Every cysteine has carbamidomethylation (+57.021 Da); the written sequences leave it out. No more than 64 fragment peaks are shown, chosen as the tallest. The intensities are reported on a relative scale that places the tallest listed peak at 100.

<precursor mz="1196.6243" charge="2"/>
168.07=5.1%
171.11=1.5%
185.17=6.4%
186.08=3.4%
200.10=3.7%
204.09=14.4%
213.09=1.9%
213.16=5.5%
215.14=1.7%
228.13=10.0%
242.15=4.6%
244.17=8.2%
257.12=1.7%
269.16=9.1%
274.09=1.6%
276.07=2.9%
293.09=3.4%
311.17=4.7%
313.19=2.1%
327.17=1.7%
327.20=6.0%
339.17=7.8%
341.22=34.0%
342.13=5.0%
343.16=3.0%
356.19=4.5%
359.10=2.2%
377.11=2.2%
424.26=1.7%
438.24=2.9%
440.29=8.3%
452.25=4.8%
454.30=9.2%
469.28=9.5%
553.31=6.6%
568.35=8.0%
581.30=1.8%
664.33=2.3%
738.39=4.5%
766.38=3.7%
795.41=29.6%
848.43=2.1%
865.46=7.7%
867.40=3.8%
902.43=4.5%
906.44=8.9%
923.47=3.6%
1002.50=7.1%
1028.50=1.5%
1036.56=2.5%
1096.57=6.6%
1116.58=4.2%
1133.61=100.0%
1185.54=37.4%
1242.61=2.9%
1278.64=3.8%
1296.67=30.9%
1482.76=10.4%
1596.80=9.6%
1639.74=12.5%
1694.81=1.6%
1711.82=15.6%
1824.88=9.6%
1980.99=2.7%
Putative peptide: VLQAGVLDNWYPLQGGQGQVHL
Posterior probability: 0.99
Modifications: none
Molecular formula: C109H166N30O31
Theoretical neutral mass: 2391.2335 Da
Precursor mass error: +0.2 ppm
Intensity explained: 65%
Bond coverage: 16 of 21
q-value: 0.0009
Protein match: Extended synaptotagmin-1 (Esyt1, Q3U7R1)
Protein positions: 413-434
Peptide ends: one end was not made by the enzyme
Ions assigned:
* 185.17 = a2
* 200.10 = internal QA
* 213.16 = b2
* 228.13 = internal QV
* 242.15 = internal LQ
* 257.12 = internal QAG
* 269.16 = y2
* 313.19 = internal LQA
* 341.22 = b3
* 343.16 = internal LDN
* 356.19 = internal QAGV
* 452.25 = b5-NH3
* 469.28 = b5
* 553.31 = y5
* 568.35 = b6
* 581.30 = internal PLQGGQ
* 738.39 = y7
* 795.41 = y8
* 906.44 = y9-NH3
* 923.47 = y9
* 1036.56 = y10
* 1096.57 = b10
* 1116.58 = y11-NH3
* 1133.61 = y11
* 1242.61 = b11-NH3
* 1296.67 = y12
* 1482.76 = y13
* 1596.80 = y14
* 1694.81 = y15-NH3
* 1711.82 = y15
* 1980.99 = y18

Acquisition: Sample species: Mus musculus. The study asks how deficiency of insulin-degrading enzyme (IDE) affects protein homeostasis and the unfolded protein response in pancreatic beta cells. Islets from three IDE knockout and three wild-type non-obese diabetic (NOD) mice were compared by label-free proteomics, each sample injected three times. Cleaved with trypsin. Measured on timsTOF. Multiply charged fragments may be listed at their singly charged m/z, since the data were charge-deconvoluted.